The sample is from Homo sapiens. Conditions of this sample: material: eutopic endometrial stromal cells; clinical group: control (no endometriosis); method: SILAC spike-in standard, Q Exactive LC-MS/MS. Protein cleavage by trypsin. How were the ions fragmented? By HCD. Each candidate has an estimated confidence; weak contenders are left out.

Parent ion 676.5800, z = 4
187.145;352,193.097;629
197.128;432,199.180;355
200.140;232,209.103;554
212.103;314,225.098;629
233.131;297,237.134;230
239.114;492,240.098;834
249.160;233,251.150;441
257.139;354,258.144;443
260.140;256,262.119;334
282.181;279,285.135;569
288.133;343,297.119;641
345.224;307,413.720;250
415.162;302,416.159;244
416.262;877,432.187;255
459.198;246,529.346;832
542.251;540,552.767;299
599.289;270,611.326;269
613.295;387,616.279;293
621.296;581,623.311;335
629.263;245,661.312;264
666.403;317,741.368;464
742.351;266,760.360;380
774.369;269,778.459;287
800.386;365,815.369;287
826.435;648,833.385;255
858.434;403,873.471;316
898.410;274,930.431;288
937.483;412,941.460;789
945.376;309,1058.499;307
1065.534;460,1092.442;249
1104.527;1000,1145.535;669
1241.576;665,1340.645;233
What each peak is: 239.114 -> b2-H2O, 240.098 -> b2-NH3, 297.119 -> b3-NH3, 345.224 -> y3, 413.720 -> y7++, 416.159 -> internal HYD, 416.262 -> y4, 459.198 -> b4-H2O, 529.346 -> y5, 552.767 -> y9++, 616.279 -> b11-H2O++, 621.296 -> y10++, 666.403 -> y6, 826.435 -> y7, 833.385 -> b8-H2O, 941.460 -> y8, 1104.527 -> y9, 1241.576 -> y10, 1340.645 -> y11
Likeliest peptide: QQGYSTVSHFNIVHYDC[Carbamidomethyl]HLAAVR isolated at M+1 0.85
PTMs: carbamidomethylation on C17
Theoretical neutral mass: 2701.2820 Da
Source protein: E3 ubiquitin-protein ligase UBR4 (UBR4, Q5T4S7)
Protein's organism: Homo sapiens
Precursor neutral mass: 2702.291 Da (M+1 peak)